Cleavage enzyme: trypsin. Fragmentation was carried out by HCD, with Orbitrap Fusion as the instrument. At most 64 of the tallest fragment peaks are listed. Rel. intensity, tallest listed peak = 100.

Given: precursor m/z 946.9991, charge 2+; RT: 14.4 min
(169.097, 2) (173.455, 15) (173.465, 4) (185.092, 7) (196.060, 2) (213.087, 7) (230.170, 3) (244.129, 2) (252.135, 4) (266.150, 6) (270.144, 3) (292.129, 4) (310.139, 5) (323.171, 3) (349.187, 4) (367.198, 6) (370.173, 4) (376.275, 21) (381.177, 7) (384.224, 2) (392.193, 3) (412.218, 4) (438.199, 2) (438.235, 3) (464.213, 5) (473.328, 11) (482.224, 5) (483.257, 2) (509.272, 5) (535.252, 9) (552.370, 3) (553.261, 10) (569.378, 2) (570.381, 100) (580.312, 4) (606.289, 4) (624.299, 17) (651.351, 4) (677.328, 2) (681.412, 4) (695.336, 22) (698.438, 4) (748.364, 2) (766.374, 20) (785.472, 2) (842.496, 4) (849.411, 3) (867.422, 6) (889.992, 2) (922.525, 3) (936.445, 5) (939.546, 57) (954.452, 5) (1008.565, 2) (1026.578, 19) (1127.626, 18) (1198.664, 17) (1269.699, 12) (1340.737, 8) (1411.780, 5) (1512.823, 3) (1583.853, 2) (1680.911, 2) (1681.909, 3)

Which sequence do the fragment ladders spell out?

The precursor's neutral mass is 1891.984 Da, given m/z 946.9991 and charge 2+.

In the y series, reading runs from the C-terminus and begins at water plus a proton (19.018):
y1 376.275: +357.257 = K(+229.16)
y2 473.328: +97.053 = P
y3 570.381: +97.053 = P
y4 698.438: +128.057 = Q
y5 785.472: +87.034 = S
y6 842.496: +57.024 = G
y7 939.546: +97.050 = P
y8 1026.578: +87.032 = S
y9 1127.626: +101.048 = T
y10 1198.664: +71.038 = A
y11 1269.699: +71.035 = A
y12 1340.737: +71.038 = A
y13 1411.780: +71.043 = A
y14 1512.823: +101.043 = T
y15 1583.853: +71.030 = A
y16 1680.911: +97.058 = P
Last y -> MH+ (whole peptide): 212.08 = possibly D + P

b series, N-terminal residue first, counted from a proton (1.007):
b2 213.087: +212.080 = possibly D + P
b3 310.139: +97.052 = P
b4 381.177: +71.038 = A
b5 482.224: +101.047 = T
b6 553.261: +71.037 = A
b7 624.299: +71.038 = A
b8 695.336: +71.037 = A
b9 766.374: +71.038 = A
b10 867.422: +101.048 = T
b11 954.452: +87.030 = S

That gives [212.080]PATAAAATSPGSQPPK(tmt); these steps do not settle the rest.

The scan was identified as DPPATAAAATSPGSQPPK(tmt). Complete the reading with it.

212.080 = DP (calculated 212.080)
Whole peptide: calculated 1891.984 Da, measured 1891.984.

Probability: 99%
Peaks accounted for: 169.097 is int. PA; 185.092 is a2; 213.087 is b2; 230.170 is cleaved tag; 244.129 is int. ATA; 252.135 is int. PAT-H2O; 266.150 is int. PPA; 270.144 is int. PAT; 292.129 is b3-H2O; 310.139 is b3; 323.171 is int. QPP; 367.198 is int. PPAT; 370.173 is int. PGSQ; 376.275 is y1; 381.177 is b4; 412.218 is int. PATAA; 438.235 is int. PPATA; 464.213 is b5-H2O; 473.328 is y2; 482.224 is b5; 483.257 is int. PATAAA; 509.272 is int. PPATAA; 535.252 is b6-H2O; 552.370 is y3-H2O; 553.261 is b6; 570.381 is y3; 606.289 is b7-H2O; 624.299 is b7; 677.328 is b8-H2O; 681.412 is y4-NH3; 695.336 is b8; 698.438 is y4; 748.364 is b9-H2O; 766.374 is b9; 785.472 is y5; 842.496 is y6; 849.411 is b10-H2O; 867.422 is b10; 922.525 is y7-NH3; 936.445 is b11-H2O; 939.546 is y7; 954.452 is b11; 1008.565 is y8-H2O; 1026.578 is y8; 1127.626 is y9; 1198.664 is y10; 1269.699 is y11; 1340.737 is y12; 1411.780 is y13; 1512.823 is y14; 1583.853 is y15; 1680.911 is y16; 1681.909 is y16 13C